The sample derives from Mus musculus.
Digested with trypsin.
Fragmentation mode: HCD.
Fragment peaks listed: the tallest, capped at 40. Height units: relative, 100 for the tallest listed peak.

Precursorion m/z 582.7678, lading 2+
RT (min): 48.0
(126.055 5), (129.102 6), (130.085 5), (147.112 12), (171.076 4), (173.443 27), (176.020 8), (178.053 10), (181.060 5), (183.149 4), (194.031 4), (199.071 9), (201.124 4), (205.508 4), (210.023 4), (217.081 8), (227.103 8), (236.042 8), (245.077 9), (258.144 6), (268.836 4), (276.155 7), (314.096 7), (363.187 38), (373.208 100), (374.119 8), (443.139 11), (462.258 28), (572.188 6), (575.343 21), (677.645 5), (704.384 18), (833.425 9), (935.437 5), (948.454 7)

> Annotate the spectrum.
147.11 y1 +K | 276.16 y2 +E | 363.19 y3 +S | 462.26 y4 +V | 575.34 y5 +I | 704.38 y6 +E | 833.43 y7 +E | 948.45 y8 +D | 217.08 b2 +ES | 129.10 y1-H2O | 130.09 y1-NH3 | 258.14 y2-H2O | 199.07 b2-H2O | 314.10 b3-H2O | 443.14 b4-H2O | 572.19 b5-H2O | 245.08 int. DE | 374.12 int. DEE

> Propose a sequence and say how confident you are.
#1 ESDEEIVSEK - 0.99

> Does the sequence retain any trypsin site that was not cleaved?
Missed cleavages: none.